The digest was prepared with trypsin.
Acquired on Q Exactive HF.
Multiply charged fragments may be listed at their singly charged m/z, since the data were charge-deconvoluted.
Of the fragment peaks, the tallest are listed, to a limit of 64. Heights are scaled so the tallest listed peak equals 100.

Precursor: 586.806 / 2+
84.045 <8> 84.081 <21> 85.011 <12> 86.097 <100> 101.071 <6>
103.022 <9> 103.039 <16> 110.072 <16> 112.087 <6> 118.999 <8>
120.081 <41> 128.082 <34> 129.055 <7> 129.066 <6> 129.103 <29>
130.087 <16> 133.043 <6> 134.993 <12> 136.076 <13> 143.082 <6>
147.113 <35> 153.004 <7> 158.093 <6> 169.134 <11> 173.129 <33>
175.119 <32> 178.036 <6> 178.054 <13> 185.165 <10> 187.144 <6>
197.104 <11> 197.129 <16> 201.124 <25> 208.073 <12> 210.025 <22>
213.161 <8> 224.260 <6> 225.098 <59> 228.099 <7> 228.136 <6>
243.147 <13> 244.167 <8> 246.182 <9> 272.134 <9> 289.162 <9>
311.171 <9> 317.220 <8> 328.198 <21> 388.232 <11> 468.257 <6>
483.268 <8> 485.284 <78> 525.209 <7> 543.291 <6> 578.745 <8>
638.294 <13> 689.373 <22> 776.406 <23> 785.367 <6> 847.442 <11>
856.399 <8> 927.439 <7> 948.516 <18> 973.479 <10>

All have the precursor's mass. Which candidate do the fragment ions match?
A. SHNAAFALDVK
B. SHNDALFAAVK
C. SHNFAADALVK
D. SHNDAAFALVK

Candidate B.

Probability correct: 0.99
Ion assignments:
y1 147.113
y2 246.182
y3 317.220
y9 948.516
y10++ 543.291
b2 225.098
b5 525.209
b6 638.294
b7 785.367
b8 856.399
b9 927.439
y1-H2O 129.103
y1-NH3 130.087
a2 197.104
Imm-K-NH3 84.081
Imm-L/I 86.097
Imm-H 110.072
Imm-F 120.081